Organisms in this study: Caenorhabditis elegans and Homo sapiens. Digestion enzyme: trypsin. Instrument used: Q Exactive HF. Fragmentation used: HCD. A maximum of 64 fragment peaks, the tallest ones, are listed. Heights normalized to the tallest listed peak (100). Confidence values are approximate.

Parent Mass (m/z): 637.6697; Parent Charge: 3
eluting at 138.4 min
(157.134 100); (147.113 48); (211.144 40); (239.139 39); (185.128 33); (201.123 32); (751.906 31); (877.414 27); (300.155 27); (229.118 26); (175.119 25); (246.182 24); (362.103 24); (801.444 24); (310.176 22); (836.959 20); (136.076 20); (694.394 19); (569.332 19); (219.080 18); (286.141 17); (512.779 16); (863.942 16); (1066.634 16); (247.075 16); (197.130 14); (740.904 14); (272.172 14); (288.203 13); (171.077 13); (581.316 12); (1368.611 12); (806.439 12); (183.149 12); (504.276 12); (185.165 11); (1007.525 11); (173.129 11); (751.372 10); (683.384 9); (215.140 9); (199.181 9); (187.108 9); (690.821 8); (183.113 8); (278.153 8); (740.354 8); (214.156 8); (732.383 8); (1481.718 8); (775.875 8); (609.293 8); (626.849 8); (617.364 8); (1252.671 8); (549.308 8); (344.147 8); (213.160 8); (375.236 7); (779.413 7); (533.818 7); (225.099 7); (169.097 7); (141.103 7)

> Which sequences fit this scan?
ALDMDLDAPLRPDEIVK (prob. 99%)

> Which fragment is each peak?
147.11 -> y1; 246.18 -> y2; 1066.63 -> y9; 533.82 -> y9++; 569.33 -> y10++; 626.85 -> y11++; 683.38 -> y12++; 740.90 -> y13++; 863.94 -> y15++; 185.13 -> b2; 300.16 -> b3; 732.38 -> y13-NH3++; 157.13 -> a2; 344.15 -> int(DLD); 362.10 -> int(DMD)